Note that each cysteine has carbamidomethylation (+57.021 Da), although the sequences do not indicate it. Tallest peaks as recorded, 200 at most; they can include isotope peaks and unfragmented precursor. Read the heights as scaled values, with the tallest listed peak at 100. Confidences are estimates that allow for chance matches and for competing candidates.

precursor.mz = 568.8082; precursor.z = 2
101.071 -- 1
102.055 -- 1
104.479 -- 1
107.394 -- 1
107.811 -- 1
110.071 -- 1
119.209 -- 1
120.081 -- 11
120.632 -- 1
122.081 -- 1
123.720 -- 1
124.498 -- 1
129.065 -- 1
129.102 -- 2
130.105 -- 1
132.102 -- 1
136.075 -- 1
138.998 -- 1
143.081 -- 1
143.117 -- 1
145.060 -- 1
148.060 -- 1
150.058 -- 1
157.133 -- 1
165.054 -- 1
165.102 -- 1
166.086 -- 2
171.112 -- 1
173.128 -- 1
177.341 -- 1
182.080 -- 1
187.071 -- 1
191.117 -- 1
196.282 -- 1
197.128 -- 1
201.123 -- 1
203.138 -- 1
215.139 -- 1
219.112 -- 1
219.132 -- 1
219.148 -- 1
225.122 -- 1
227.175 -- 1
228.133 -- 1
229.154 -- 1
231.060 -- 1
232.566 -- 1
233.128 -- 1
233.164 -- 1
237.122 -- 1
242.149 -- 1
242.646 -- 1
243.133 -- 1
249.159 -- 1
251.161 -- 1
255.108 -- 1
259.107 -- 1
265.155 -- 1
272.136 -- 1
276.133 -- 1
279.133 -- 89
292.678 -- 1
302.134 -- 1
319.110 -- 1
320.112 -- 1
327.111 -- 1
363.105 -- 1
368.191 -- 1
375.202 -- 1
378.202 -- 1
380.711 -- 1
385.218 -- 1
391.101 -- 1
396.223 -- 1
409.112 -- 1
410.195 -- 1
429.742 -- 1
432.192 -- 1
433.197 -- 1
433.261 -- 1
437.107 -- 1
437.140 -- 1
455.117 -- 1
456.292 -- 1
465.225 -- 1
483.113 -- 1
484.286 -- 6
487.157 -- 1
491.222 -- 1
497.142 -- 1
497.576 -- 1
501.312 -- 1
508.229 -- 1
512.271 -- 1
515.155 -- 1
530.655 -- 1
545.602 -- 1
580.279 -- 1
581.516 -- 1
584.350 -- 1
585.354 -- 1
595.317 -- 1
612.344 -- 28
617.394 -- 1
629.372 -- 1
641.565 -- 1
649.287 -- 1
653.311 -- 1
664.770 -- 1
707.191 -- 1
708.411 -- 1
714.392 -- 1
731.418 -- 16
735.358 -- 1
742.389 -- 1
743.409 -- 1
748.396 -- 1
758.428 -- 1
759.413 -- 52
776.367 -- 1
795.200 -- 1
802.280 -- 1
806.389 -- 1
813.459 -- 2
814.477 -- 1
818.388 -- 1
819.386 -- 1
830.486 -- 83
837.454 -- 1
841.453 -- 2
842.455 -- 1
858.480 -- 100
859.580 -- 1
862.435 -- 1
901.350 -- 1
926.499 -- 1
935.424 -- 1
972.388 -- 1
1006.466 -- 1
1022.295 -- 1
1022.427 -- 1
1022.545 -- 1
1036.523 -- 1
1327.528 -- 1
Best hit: RDIVQFVPY
Confidence in the match: confident
Alternatives: none
Theoretical neutral mass: 1135.6026 Da | Cleavages seen: 7 of 8 | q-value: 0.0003 | Protein match: Copine-1 (CPNE1, Q99829) | Stretches of unproven order: R1-D2
Peak identities: 182.080 [y1], 279.133 [y2], 378.202 [y3], 272.136 [b2], 385.218 [b3], 484.286 [b4], 242.646 [b4++], 612.344 [b5], 759.413 [b6], 858.480 [b7], 429.742 [b7++], 255.108 [b2-NH3], 368.191 [b3-NH3], 595.317 [b5-NH3], 742.389 [b6-NH3], 841.453 [b7-NH3], 456.292 [a4], 584.350 [a5], 731.418 [a6], 830.486 [a7], 197.128 [int(VP)], 228.133 [int(VQ)], 276.133 [int(QF)], 375.202 [int(VQF)], 101.071 [Q immonium], 120.081 [F immonium], 136.075 [Y immonium], 585.354 [a5 iso1], 842.455 [b7-NH3 iso1]

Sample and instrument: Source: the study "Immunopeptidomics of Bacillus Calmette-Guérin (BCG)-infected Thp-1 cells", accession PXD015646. Conditions of this sample: organism: Homo sapiens infected with Mycobacterium bovis BCG; strain: THP-1; material: macrophage-like cells (PMA-differentiated); treatment: infection with BCG-GFP; extract: HLA class I-bound peptides (W6/32 immunoprecipitation); fraction: pooled odd HPLC fractions. Proteolytic digestion was not part of the sample preparation. Instrument = Orbitrap Fusion Lumos.